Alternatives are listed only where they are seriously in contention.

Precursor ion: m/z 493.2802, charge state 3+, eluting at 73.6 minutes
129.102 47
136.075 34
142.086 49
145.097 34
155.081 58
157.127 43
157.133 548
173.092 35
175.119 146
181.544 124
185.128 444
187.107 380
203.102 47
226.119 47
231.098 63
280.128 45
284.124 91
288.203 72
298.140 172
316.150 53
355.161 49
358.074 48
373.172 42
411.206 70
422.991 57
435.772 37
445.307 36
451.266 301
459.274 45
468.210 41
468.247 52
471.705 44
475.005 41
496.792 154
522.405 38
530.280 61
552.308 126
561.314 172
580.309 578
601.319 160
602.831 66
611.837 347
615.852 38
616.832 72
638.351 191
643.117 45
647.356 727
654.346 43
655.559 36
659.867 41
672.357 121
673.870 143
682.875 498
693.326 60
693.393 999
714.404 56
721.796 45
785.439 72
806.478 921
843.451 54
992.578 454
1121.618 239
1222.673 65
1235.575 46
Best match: LAATEK(+58.01)LLEYLR
Conf.: moderate
Precursor neutral mass: 1476.819 Da
Peak identities:
- 693.393: y5
- 806.478: y6
- 647.356: y10^2
- 580.309: y4
- 157.133: a2
- 682.875: y11^2
- 992.578: y7
- 185.128: b2
- 611.837: y9^2
- 451.266: y3
- 1121.618: y8
- 638.351: y10-H2O^2
- 298.140: int. EK(+58.01)-H2O
- 561.314: y8^2
- 496.792: y7^2
- 175.119: y1
- 673.870: y11-H2O^2
- 552.308: y8-H2O^2
- 672.357: b6
- 288.203: y2
- 785.439: b7
- 602.831: y9-H2O^2
- 1222.673: y9
- 231.098: int. TE
- 530.280: int. TEK(+58.01)L
- 155.081: int. AT-H2O
- 316.150: int. EK(+58.01)
- 468.247: b5-H2O
- 203.102: int. TE-CO
- 654.346: b6-H2O
- 373.172: int. AATE
- 173.092: int. AT
- 145.097: int. AT-CO
- 136.075: Imm-Y

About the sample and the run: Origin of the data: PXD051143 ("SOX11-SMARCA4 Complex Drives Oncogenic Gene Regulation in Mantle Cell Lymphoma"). Sampled organism(s): Homo sapiens. Sample conditions: strain: JVM2; material: nuclear protein extract; genotype: BioID2-SOX11 fusion; treatment: doxycycline 0.1 ug/mL and biotin 50 uM; time: 24 h; extract: streptavidin pull-down of biotinylated proteins. The digest was prepared with trypsin. Measured on Orbitrap Fusion Lumos (HCD).